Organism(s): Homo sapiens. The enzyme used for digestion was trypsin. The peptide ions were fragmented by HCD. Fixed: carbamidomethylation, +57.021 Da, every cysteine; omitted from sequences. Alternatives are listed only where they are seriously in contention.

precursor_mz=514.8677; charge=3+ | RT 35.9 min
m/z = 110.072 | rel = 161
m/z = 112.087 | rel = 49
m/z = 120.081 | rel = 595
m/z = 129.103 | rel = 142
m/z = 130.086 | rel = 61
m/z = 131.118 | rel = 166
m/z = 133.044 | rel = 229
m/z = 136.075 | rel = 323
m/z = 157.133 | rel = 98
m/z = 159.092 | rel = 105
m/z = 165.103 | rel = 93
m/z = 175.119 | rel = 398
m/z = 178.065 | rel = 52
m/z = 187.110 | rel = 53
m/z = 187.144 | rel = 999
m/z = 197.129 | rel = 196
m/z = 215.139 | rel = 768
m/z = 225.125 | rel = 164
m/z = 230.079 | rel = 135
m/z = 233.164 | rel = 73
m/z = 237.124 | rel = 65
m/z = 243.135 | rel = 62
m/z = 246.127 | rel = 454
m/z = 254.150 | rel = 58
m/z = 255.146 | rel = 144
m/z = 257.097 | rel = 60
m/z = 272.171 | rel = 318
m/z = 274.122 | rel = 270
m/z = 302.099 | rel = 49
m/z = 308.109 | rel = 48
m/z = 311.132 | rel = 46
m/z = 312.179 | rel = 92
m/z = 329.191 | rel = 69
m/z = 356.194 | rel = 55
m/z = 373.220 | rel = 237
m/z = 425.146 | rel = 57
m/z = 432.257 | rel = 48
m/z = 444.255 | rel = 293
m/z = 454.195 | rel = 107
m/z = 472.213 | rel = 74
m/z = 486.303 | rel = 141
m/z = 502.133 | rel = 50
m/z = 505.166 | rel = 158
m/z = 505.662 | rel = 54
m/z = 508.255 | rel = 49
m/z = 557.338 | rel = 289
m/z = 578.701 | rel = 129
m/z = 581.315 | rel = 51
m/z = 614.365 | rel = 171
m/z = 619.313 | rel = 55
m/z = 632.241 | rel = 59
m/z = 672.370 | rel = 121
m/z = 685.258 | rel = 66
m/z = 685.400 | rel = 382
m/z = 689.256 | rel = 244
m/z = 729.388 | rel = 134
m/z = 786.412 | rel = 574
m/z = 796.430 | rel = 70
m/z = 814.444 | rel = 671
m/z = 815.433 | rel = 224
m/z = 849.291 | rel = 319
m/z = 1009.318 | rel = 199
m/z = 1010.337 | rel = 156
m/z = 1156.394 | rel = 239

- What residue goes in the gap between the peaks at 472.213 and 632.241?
  Difference 160.028, in line with cysteine (C) with carbamidomethylation (residue mass 160.031).

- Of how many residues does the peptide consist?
  11 residues in total.

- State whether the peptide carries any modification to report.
  The answer is no.

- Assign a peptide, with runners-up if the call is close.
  {"ICIFCCGCCHR": "confident"}

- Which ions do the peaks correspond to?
  175.119 [y1], 312.179 [y2], 472.213 [y3], 632.241 [y4], 689.256 [y5], 849.291 [y6], 425.146 [y6²⁺], 1009.318 [y7], 505.166 [y7²⁺], 1156.394 [y8], 578.701 [y8²⁺], 274.122 [b2], 308.109 [y4-NH3²⁺], 246.127 [a2], 110.072 [imm. H], 112.087 [imm. R-NH3], 120.081 [imm. F], 133.044 [imm. C(cam)]

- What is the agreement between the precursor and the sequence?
  Theory gives m/z 514.8679; the error is then -0.4 ppm.

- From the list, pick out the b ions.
  b2.

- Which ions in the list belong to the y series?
  y1, y2, y3, y4, y5, y6, y7 and y8.

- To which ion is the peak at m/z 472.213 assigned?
  The peak at m/z 472.213 is assigned to y3, which represents the last 3 residues (CHR), charge 1+.